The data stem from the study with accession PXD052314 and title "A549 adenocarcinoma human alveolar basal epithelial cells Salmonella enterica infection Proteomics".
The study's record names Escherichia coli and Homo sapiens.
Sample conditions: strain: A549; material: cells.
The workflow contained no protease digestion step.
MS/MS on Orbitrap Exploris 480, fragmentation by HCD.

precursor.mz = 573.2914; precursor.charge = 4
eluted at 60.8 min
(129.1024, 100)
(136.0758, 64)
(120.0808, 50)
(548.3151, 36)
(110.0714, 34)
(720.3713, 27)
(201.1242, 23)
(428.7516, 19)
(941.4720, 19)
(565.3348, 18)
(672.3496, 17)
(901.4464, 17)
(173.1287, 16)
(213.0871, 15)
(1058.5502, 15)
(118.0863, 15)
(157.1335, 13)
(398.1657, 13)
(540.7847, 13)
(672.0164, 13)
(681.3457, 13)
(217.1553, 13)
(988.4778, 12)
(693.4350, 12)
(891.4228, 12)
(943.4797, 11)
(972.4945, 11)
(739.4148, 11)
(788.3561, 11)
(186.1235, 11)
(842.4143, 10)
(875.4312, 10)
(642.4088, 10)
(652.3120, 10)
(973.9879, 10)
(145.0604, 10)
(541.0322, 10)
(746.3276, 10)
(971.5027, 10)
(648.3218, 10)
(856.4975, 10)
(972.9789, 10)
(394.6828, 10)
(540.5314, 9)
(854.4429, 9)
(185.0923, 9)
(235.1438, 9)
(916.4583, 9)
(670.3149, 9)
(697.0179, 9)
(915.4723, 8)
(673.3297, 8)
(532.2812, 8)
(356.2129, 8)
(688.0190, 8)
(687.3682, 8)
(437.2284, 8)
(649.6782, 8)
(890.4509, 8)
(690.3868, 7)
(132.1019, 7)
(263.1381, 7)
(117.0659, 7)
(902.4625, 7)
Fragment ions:
136.08,immonium Y
120.08,immonium F
548.32,y_5-17
720.37,y_19^3
428.75,y_7^2
565.33,y_5
1058.55,y_9
118.09,y_1
398.17,internal PDGQ
540.78,y_19^4+i
217.16,y_2
693.44,y_6
541.03,y_19^4+2i
971.50,y_8
856.50,y_7
540.53,y_19^4
673.33,internal PDGQFK
688.02,y_18^3
649.68,y_17^3
ID: MPDGQFKDISLSDYKGKYVV
Assignment confidence: confident
Modifications: none | Elemental formula: C104H160N24O32S | Monoisotopic mass: 2289.1351 Da | Intensity explained: 37% | Cleavages seen: 10 of 19 | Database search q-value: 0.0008 | Protein's organism: Homo sapiens | Neutral mass: 2289.136 Da